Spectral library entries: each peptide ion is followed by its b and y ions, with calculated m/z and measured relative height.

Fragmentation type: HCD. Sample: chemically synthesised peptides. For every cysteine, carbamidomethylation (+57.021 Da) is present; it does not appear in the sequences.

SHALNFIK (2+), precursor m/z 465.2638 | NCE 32
147.11 350 y1
225.10 999 b2
260.20 130 y2
296.14 270 b3
335.67 10 b6^2
407.27 80 y3
409.22 90 b4
421.75 320 y7^2
521.31 70 y4
523.26 270 b5
634.39 110 y5
670.33 310 b6
705.43 420 y6
783.41 20 b7

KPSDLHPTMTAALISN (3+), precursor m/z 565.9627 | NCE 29
133.06 430 y1
220.09 300 y2
333.18 20 y3
541.30 10 b5
554.78 50 b10^2
590.29 220 b11^2
625.81 999 b12^2
678.36 50 b6
682.36 539 b13^2
738.90 60 b14^2
782.41 40 b15^2
1250.62 30 b12

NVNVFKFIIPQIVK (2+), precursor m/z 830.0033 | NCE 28
147.11 160 y1
214.12 440 b2
246.18 250 y2
328.16 509 b3
359.27 120 y3
427.23 529 b4
481.78 10 b8^2
487.32 20 y4
538.32 20 b9^2
543.36 40 y9^2
574.30 170 b5
584.38 999 y5
586.84 30 b10^2
616.89 30 y10^2
650.87 70 b11^2
666.43 30 y11^2
697.46 220 y6
702.39 30 b6
707.42 70 b12^2
723.45 410 y12^2
756.95 30 b13^2
772.98 60 y13^2
810.54 210 y7
849.46 160 b7
957.61 490 y8
962.55 200 b8
1075.63 509 b9
1085.71 290 y9
1232.78 460 y10
1300.74 100 b11
1331.84 80 y11
1413.83 90 b12
1445.89 90 y12
1512.89 40 b13

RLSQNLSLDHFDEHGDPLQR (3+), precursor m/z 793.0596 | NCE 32
175.12 90 y1
303.18 20 y2
411.71 90 y7^2
476.24 30 y8^2
485.28 20 b4
513.31 999 y4
533.75 20 y9^2
582.81 160 b10^2
599.33 50 b5
607.28 80 y10^2
628.34 30 y5
656.34 40 b11^2
675.81 200 y11^2
685.36 150 y6
712.41 50 b6
713.86 200 b12^2
733.33 30 y12^2
778.38 150 b13^2
799.44 50 b7
822.42 150 y7
846.91 70 b14^2
875.42 30 b15^2
889.93 10 y15^2
912.53 50 b8
932.93 430 b16^2
951.46 100 y8
1027.55 430 b9
1066.49 170 y9
1102.03 20 b19^2
1111.04 10 y19^2
1164.61 60 b10
1213.56 70 y10
1311.68 30 b11
1426.71 40 b12
1555.75 30 b13

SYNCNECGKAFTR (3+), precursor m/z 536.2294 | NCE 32
175.12 70 y1
251.10 160 b2
276.17 80 y2
340.20 20 y6^2
420.21 70 y7^2
423.24 130 y3
484.73 60 y8^2
494.27 320 y4
541.76 190 y9^2
621.77 519 y10^2
678.79 999 y11^2
679.39 70 y6
760.32 50 y12^2
839.42 170 y7
968.46 120 y8
1082.50 170 y9

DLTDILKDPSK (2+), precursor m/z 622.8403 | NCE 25
147.11 70 y1
229.12 140 b2
234.14 30 y2
330.17 80 b3
331.20 999 y3
445.19 160 b4
446.22 100 y4
458.26 40 y8^2
508.78 290 y9^2
558.28 120 b5
565.33 130 y10^2
574.32 120 y5
671.36 70 b6
687.40 210 y6
799.46 30 b7
800.49 100 y7
914.48 899 b8
1016.56 170 y9
1098.57 50 b10

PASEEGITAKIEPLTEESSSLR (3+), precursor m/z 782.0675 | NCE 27
169.10 272 b2
175.12 36 y1
256.13 109 b3
385.17 109 b4
454.72 36 y8^2
462.27 36 y4
514.21 145 b5
549.30 236 y5
559.79 418 y10^2
571.24 73 b6
613.82 200 b12^2
624.31 36 y11^2
662.34 36 b13^2
678.34 182 y6
684.32 164 b7
718.89 54 b14^2
744.90 91 y13^2
769.41 36 b15^2
780.42 73 y14^2
785.37 73 b8
807.38 218 y7
830.94 218 y15^2
833.93 18 b16^2
856.40 109 b9
887.48 73 y16^2
898.45 36 b17^2
908.43 436 y8
915.99 345 y17^2
980.52 200 y18^2
984.50 73 b10
985.48 36 b19^2
1021.52 109 y9
1045.04 109 y19^2
1088.55 599 y20^2
1097.58 54 b11
1118.57 999 y10
1124.07 272 y21^2
1226.63 182 b12
1247.61 309 y11
1360.70 164 y12
1488.79 36 y13
1660.88 18 y15

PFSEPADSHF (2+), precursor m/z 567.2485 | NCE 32
166.09 130 y1
245.13 400 b2
303.15 340 y2
332.16 190 b3
337.15 40 y6^2
390.18 400 y3
461.20 130 b4
505.20 120 y4
576.24 60 y5
673.29 999 y6
802.34 60 y7
889.37 599 y8
1036.44 290 y9

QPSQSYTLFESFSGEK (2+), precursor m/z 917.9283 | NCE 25
147.11 240 y1
226.12 50 b2
276.16 40 y2
313.15 240 b3
333.18 190 y3
420.21 290 y4
441.21 30 b4
567.28 170 y5
654.31 490 y6
761.86 80 y13^2
783.35 599 y7
805.37 70 y14^2
853.90 130 y15^2
930.42 999 y8
1043.50 559 y9
1144.55 829 y10
1181.55 20 b10
1307.62 500 y11
1394.65 519 y12
1522.71 60 y13
1609.74 100 y14
1688.74 30 b15